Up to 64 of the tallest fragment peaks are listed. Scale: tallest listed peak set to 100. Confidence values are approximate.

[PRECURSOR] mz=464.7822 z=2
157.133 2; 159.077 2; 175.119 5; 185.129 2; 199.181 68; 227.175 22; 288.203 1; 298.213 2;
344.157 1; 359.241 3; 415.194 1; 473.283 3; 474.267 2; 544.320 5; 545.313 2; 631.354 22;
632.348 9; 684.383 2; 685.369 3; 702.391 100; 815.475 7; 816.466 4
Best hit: LIASANAIR (prob. 0.99)
Modified residues: none
Calculated mass: 927.5502 Da
Error: -0.3 ppm
Explained intensity: 93%
Bond coverage: 8 of 8
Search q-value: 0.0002
Order not fixed by the main ion series: none
Ion assignments: 702.391 (y7), 199.181 (a2), 227.175 (b2), 631.354 (y6), 815.475 (y8), 544.320 (y5), 175.119 (y1), 473.283 (y4), 685.369 (y7-NH3), 359.241 (y3), 684.383 (y7-H2O), 298.213 (b3), 185.129 (internal IA), 157.133 (internal IA-CO), 159.077 (internal AS), 344.157 (internal ASAN), 288.203 (y2)

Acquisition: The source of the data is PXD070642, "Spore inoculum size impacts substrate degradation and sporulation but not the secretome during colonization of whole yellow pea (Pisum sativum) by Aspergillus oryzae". The study's record names Lathyrus oleraceus and Aspergillus oryzae RIB40. The sample: material: aqueous extract of colonized pea; time: 7 days; medium: whole yellow pea (solid-state fermentation). Peptides were generated by digestion with trypsin. Mass spectrometer used: Orbitrap Exploris 480.